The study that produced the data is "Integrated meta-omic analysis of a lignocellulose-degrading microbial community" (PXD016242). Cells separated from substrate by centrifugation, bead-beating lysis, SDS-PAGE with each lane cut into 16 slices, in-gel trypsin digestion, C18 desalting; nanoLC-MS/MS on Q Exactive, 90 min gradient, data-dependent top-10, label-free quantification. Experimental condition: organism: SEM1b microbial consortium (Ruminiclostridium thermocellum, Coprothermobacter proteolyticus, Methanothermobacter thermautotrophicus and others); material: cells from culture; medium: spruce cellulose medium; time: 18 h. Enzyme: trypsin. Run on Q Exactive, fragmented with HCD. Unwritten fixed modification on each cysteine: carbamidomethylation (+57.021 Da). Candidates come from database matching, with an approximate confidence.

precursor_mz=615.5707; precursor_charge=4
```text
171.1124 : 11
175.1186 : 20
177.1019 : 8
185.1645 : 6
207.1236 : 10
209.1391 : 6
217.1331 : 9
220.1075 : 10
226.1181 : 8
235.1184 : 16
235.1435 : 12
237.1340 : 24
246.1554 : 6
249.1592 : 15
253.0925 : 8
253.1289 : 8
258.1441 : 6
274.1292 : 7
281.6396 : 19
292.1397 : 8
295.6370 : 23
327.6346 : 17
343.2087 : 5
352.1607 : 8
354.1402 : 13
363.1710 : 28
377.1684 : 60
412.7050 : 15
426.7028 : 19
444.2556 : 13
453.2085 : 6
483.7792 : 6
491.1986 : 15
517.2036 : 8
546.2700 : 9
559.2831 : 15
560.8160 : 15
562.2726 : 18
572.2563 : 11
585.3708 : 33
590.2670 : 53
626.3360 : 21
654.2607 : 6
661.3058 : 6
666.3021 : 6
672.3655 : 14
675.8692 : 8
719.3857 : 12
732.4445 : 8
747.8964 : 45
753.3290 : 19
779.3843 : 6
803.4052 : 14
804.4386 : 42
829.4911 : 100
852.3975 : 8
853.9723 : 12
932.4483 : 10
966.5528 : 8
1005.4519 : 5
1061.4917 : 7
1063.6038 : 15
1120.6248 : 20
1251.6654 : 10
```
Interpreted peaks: 175.1186 is y1+, 585.3708 is y5+, 732.4445 is y6+, 829.4911 is y7+, 966.5528 is y8+, 483.7792 is y8++, 1063.6038 is y9+, 1120.6248 is y10+, 560.8160 is y10++, 1251.6654 is y11+, 626.3360 is y11++, 675.8692 is y12++, 719.3857 is y13++, 747.8964 is y14++, 804.4386 is y15++, 853.9723 is y16++, 237.1340 is b2+, 352.1607 is b3+, 453.2085 is b4+, 590.2670 is b5+, 295.6370 is b5++, 753.3290 is b6+, 377.1684 is b6++, 852.3975 is b7+, 426.7028 is b7++, 572.2563 is b5-H2O+, 546.2700 is b10-H2O++, 209.1391 is a2+, 562.2726 is a5+, 171.1124 is internal LG, 207.1236 is internal PH-CO, 235.1184 is internal PH, 253.0925 is internal HD, 258.1441 is internal LGS, 292.1397 is internal GPH, 354.1402 is internal HDT, 491.1986 is internal HDTH, 517.2036 is internal DTHY
Putative peptide: VHDTHYVLGSVMGPHPFPTIVR (99%)
Modified residues: none; Monoisotopic mass: 2458.2580 Da; Error: -1.7 ppm; Matched intensity: 72%; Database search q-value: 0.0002; Observed mass: 2458.254 Da; Order not shown by the fragments: V1-H2, P18-V21